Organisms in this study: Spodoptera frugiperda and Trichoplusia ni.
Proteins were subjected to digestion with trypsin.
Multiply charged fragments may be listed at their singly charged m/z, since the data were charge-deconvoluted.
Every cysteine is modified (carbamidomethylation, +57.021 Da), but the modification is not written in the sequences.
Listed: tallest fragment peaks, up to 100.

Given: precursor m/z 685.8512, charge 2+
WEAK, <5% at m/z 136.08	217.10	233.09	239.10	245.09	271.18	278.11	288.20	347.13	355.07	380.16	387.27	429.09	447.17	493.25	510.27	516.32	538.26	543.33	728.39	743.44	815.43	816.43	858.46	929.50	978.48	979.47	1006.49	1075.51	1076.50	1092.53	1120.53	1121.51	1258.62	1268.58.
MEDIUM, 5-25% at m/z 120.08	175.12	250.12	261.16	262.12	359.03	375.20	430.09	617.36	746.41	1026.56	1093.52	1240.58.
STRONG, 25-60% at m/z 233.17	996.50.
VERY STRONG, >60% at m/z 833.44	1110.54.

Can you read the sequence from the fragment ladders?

The neutral mass of the precursor (m/z 685.8512, 2+) is 1369.688 Da.

y series | from C-terminus | start H2O + H+ (19.018):
y1 175.12: +156.10 = R
y2 288.20: +113.08 = L/I
y3 387.27: +99.07 = V
y4 516.32: +129.05 = E
y5 617.36: +101.04 = T
y6 746.41: +129.05 = E
y7 833.44: +87.03 = S
y8 996.50: +163.06 = Y
y9 1110.54: +114.04 = N
Final y -> MH+: 260.16 = a gap that may be F + L/I (this step gives no order)

The b series is read from the N-terminus and starts from a proton (1.007):
b2 261.16: +260.15 = a gap that may be F + L/I (this step gives no order)
b3 375.20: +114.04 = N
b4 538.26: +163.06 = Y

Sequence with mass gaps: [260.15 Da]NYSETEVLR. Mass does not tell L from I, so L stands for either.

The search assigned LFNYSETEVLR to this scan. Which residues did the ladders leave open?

- LF: calculated 260.152, observed 260.15
Calculated mass 1369.688 Da; observed 1369.688 Da.

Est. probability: 0.99
Peak assignments: 120.08: Imm-F, 136.08: Imm-Y, 175.12: y1, 233.17: a2, 250.12: internal NY-CO, 261.16: b2, 262.12: internal FN, 271.18: y2-NH3, 278.11: internal NY, 288.20: y2, 375.20: b3, 387.27: y3, 447.17: internal SETE, 510.27: a4, 516.32: y4, 538.26: b4, 617.36: y5, 728.39: y6-H2O, 746.41: y6, 815.43: y7-H2O, 833.44: y7, 978.48: y8-H2O, 979.47: y8-NH3, 996.50: y8, 1092.53: y9-H2O, 1093.52: y9-NH3, 1110.54: y9, 1240.58: y10-NH3